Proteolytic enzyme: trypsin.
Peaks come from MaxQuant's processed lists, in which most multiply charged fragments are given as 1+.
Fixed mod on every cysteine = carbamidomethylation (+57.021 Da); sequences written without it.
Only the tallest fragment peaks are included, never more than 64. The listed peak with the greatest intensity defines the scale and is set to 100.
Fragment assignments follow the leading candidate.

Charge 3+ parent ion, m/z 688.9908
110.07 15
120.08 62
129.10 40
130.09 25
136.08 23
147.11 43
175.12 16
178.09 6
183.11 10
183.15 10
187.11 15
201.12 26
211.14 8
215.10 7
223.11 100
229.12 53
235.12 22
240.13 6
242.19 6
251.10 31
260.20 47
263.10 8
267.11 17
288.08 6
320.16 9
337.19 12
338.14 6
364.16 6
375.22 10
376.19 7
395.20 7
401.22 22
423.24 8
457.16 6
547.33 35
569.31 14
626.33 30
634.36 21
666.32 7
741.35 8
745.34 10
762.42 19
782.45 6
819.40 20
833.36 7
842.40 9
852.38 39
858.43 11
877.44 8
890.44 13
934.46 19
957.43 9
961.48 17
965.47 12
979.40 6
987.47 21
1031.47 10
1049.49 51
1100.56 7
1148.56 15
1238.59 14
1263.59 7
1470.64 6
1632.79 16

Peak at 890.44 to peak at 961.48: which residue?
The gap is 71.04, which matches alanine (A), residue mass 71.04.

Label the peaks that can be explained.
m/z 175.12: y1 +R
m/z 401.22: y3 +PE
m/z 569.31: y5 +PA
m/z 626.33: y6 +G
m/z 741.35: y7 +D
m/z 842.40: y8 +T
m/z 957.43: y9 +D
m/z 819.40: b7
m/z 890.44: b8 +A
m/z 961.48: b9 +A
m/z 120.08: immonium F
m/z 136.08: immonium Y

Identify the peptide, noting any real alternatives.
YRVEVGDAAFDTDGPAPER
Probability correct: 99%

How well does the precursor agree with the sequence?
A theoretical m/z of 688.9922 puts the error at -2.1 ppm.

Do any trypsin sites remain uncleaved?
1 left uncut: after R2.

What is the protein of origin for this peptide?
SFRICE_021841 (SFRICE_021841, A0A2H1W0Y8, Spodoptera frugiperda), residues 910 to 928; it is shared, with other genes numbering 1.